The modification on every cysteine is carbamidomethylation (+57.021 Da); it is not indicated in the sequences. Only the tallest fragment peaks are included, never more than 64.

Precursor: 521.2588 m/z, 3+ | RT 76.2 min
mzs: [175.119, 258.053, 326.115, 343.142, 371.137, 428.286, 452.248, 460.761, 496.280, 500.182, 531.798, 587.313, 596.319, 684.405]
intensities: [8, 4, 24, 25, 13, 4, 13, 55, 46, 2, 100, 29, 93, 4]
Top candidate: CN[Ammonia-loss]IEAAPGIHGQRR (confidence 40%)
Precursor neutral mass: 1560.755 Da
Peaks accounted for: [(175.12, "y1"), (460.76, "y8²⁺"), (496.28, "y9²⁺"), (531.80, "y10²⁺"), (596.32, "y11²⁺"), (258.05, "b2"), (371.14, "b3"), (500.18, "b4"), (452.25, "y8-NH3²⁺"), (587.31, "y11-H2O²⁺"), (343.14, "a3")]

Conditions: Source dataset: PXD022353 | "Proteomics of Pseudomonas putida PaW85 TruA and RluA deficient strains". The biological source of the sample is Pseudomonas putida KT2440. Experimental condition: strain: PaW85 (KT2440 isogenic); material: whole cells; genotype: rluA deletion; medium: M9 glucose + casamino acids; time: mid-log phase. Proteolytic enzyme: trypsin. Spectra were acquired on LTQ Orbitrap XL.